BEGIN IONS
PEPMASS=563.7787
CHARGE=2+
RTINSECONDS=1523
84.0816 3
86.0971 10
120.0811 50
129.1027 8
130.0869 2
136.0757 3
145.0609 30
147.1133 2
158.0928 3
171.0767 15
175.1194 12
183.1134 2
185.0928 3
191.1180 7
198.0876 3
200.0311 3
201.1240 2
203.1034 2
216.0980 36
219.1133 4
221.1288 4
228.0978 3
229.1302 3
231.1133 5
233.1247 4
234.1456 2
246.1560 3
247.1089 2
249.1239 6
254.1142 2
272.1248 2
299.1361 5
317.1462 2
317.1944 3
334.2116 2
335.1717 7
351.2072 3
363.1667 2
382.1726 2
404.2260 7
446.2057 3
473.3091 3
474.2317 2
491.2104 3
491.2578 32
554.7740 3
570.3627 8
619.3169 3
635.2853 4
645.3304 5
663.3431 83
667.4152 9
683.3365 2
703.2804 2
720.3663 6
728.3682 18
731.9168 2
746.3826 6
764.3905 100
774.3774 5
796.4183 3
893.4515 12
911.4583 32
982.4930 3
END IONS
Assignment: SGAFTTASSAAR
Certainty: 99%
Elemental formula: C46H75N15O18
Error: +1.2 ppm
Matched intensity: 76%
Backbone bonds with an ion: 9 of 11
Stretches of unproven order: S1-G2, T6-A7
What each peak is:
175.1194 y1
246.1560 y2
317.1944 y3
404.2260 y4
491.2578 y5
663.3431 y7
764.3905 y8
911.4583 y9
982.4930 y10
145.0609 b2
216.0980 b3
363.1667 b4
158.0928 y1-NH3
229.1302 y2-NH3
474.2317 y5-NH3
645.3304 y7-H2O
746.3826 y8-H2O
893.4515 y9-H2O
198.0876 b3-H2O
446.2057 b5-H2O
335.1717 a4
554.7740 precursor-H2O²⁺
185.0928 int(TT-H2O)
191.1180 int(AF-CO)
203.1034 int(TT)
219.1133 int(AF)
221.1288 int(FT-CO)
231.1133 int(FT-H2O)
249.1239 int(FT)
317.1462 int(ASSA)
120.0811 F immonium

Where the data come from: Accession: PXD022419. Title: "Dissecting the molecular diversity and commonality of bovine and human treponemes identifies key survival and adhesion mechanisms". Sample conditions: organism: Treponema phagedenis; material: cell pellet. Proteolysis: trypsin. Spectra from Q Exactive.